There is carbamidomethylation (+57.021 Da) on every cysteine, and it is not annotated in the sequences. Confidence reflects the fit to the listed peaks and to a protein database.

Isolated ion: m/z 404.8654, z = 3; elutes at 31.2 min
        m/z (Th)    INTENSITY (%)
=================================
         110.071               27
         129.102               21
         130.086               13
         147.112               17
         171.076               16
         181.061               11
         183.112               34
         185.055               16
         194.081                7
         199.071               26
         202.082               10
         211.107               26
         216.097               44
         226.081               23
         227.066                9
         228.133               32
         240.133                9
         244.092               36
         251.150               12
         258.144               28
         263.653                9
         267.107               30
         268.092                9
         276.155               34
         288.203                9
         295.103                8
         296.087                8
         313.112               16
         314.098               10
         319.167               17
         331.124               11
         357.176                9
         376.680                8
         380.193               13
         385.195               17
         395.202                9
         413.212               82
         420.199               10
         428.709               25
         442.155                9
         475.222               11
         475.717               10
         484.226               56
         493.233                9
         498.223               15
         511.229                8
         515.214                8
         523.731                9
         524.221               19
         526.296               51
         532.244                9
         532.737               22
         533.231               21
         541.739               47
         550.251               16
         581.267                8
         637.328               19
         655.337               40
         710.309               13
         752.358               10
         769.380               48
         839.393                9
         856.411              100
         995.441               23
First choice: LNESNELHEK
Chance of being right: 0.99
Chemical formula: C50H81N15O20
Backbone bonds with an ion: 9 of 9
From protein: Coiled-coil domain-containing protein 158 (CCDC158, Q5M9N0)
Species: Homo sapiens
Observed mass: 1211.574 Da
Order not shown by the fragments: none
Peak annotations: 147.112 y1, 276.155 y2, 413.212 y3, 526.296 y4, 263.653 y4^2+, 655.337 y5, 769.380 y6, 385.195 y6^2+, 856.411 y7, 428.709 y7^2+, 493.233 y8^2+, 550.251 y9^2+, 228.133 b2, 357.176 b3, 129.102 y1-H2O, 130.086 y1-NH3, 258.144 y2-H2O, 395.202 y3-H2O, 637.328 y5-H2O, 319.167 y5-H2O^2+, 752.358 y6-NH3, 376.680 y6-NH3^2+, 839.393 y7-NH3, 420.199 y7-NH3^2+, 484.226 y8-H2O^2+, 541.739 y9-NH3^2+, 211.107 b2-NH3, 202.082 int. SN, 216.097 int. NE-CO, 226.081 int. NE-H2O, 244.092 int. NE, 251.150 int. LH, 267.107 int. HE, 313.112 int. NES-H2O, 331.124 int. NES, 380.193 int. ELH, 110.071 imm(H)

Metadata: The material is from Homo sapiens. The protease used was trypsin. Which fragmentation method? HCD.